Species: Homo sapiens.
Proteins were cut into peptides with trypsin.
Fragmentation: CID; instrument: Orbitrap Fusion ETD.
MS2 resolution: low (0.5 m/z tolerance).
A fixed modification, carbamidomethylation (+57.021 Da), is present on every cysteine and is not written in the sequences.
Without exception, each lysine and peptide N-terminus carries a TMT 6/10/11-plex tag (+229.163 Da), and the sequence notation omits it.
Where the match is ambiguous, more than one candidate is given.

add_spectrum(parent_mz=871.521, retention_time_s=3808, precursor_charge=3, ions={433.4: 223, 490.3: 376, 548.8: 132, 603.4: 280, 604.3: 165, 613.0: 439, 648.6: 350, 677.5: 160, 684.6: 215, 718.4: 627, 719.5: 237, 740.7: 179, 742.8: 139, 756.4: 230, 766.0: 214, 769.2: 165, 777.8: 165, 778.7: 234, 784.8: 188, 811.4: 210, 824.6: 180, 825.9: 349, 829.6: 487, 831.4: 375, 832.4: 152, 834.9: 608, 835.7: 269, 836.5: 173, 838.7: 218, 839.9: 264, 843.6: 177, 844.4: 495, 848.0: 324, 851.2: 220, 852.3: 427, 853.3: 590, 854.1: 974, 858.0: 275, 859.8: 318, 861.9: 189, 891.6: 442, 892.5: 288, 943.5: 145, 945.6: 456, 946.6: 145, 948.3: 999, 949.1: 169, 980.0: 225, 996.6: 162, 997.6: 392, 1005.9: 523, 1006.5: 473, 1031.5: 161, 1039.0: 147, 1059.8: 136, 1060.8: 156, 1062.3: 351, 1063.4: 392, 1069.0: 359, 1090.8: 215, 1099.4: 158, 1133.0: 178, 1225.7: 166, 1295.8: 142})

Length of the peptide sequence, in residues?
It has 21 residues.

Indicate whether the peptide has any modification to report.
The answer is no.

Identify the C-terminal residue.
Lysine, K.

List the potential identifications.
* RVLLLGSQQAGTTLNLDLGGK, 99%

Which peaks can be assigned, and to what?
b16++	948.3
y5	718.4
b14++	834.9
b17++	1005.9
y7	945.6
b15++	891.6
b9++	613.0
y3	490.3
y6	831.4
b18++	1062.3
b10++	648.6
y4	603.4
y5 isotope	719.5
y2	433.4
b19++	1090.8
b5	824.6
b13++	777.8
b17-H2O++	996.6
y6 isotope	832.4
y7 isotope	946.6
b10	1295.8
b8++	548.8

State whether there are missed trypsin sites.
1, C-terminal to R1.

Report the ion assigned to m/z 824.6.
m/z 824.6 corresponds to b5, i.e. the first 5 residues (RVLLL), charge 1+.